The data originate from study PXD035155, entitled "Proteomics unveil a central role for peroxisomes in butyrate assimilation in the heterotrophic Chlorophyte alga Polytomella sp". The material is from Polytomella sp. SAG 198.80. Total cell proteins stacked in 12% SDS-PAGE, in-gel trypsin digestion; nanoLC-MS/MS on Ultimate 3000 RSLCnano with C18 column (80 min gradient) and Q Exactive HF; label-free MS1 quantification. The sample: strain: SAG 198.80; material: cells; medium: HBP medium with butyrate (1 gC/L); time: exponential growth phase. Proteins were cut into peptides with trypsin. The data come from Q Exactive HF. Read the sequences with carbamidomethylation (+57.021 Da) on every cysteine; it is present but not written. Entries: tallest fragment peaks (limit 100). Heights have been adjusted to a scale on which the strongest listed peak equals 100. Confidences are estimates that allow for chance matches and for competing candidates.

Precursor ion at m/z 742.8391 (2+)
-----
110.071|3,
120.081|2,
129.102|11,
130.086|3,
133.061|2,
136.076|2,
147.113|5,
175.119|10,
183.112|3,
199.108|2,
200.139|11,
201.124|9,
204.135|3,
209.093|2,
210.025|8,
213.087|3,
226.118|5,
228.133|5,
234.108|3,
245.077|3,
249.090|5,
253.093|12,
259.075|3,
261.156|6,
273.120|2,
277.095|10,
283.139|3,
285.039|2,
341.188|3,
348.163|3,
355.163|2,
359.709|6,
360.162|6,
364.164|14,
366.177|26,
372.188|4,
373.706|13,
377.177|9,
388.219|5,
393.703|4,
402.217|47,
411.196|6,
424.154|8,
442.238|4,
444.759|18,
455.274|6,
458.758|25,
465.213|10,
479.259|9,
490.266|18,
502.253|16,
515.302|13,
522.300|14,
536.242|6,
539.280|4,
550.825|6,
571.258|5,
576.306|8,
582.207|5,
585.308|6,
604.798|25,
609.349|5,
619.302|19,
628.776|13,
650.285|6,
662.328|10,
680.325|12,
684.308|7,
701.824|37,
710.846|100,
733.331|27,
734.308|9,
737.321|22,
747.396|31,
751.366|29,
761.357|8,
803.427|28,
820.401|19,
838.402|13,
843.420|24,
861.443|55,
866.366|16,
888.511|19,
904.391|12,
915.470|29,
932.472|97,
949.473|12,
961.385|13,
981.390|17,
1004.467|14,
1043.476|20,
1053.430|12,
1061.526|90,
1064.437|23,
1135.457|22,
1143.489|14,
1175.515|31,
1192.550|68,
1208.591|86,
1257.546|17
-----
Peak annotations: y8 = 932.47 | y9 = 1061.53 | y10 = 1208.59 | y7 = 861.44 | y6 = 747.40 | y8-NH3 = 915.47 | y10++ = 604.80 | y7-H2O = 843.42 | y5 = 619.30 | y4 = 490.27 | b7 = 866.37 | y1 = 175.12 | y3 = 377.18 | b3 = 424.15 | a2 = 249.09 | NKE internal = 372.19 | b2-CH4SO = 213.09 | b2-H2O = 259.08 | immonium F = 120.08 | y2-NH3 = 273.12
Proposed peptide: M[+15.9949]EFEANKELSDR
How sure: near certain
Mods: oxidation on M1 | Chemical formula: C61H97N17O24S | Error: +1.6 ppm | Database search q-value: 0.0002 | Protein match: NADH dehydrogenase [ubiquinone] 1 beta subcomplex subunit 9 (PPAR00522_LOCUS1245, A0A7S0UJY7) | Residues: 45-56 | Measured neutral mass: 1483.664 Da